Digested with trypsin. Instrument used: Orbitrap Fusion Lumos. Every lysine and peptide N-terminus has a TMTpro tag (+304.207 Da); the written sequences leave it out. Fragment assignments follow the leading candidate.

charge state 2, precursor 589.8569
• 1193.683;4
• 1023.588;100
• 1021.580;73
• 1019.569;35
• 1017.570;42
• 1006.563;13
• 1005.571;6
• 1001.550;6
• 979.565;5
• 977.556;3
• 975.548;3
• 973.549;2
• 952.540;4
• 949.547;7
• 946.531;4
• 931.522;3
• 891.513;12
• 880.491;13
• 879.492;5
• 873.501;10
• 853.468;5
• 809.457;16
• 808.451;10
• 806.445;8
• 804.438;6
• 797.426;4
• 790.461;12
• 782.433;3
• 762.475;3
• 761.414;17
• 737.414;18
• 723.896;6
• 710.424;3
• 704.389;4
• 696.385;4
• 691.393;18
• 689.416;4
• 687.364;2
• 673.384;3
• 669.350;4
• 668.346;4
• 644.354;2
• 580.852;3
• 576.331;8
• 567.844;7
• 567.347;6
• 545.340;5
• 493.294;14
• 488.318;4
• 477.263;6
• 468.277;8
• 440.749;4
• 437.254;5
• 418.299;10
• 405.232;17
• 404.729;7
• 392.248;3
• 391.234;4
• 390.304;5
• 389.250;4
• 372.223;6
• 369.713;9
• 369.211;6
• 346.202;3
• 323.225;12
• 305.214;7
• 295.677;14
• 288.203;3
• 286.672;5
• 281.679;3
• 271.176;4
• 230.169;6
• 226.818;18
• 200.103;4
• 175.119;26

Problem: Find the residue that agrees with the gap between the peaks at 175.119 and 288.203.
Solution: The difference is 113.084, which corresponds to leucine or isoleucine (L/I), residue mass 113.084.

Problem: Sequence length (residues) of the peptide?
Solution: 8 amino acid residues.

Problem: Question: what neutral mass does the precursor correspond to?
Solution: 1177.699 Da; that is (m/z − 1.00728) times 2.

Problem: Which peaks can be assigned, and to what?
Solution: 175.119 y1 | 271.176 y2-NH3 | 286.672 y5-NH3 2+ | 288.203 y2 | 305.214 tag ion | 372.223 y3-NH3 | 389.250 y3 | 390.304 a1 | 418.299 b1 | 488.318 y4 | 580.852 p-H2O 2+ | 673.384 b4-H2O | 687.364 y6-NH3 | 691.393 b4 | 704.389 y6 | 761.414 y7 | 790.461 b5 | 873.501 b6-H2O | 891.513 b6

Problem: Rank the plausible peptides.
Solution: IGDTVTIR 99%

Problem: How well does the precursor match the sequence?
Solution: Theoretical m/z 589.8568; mass error +0.1 ppm.

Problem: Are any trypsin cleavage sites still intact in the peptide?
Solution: Zero missed sites.

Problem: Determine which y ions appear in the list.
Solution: y1, y2, y3, y4, y6 and y7.

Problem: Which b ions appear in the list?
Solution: b1, b4, b5 and b6.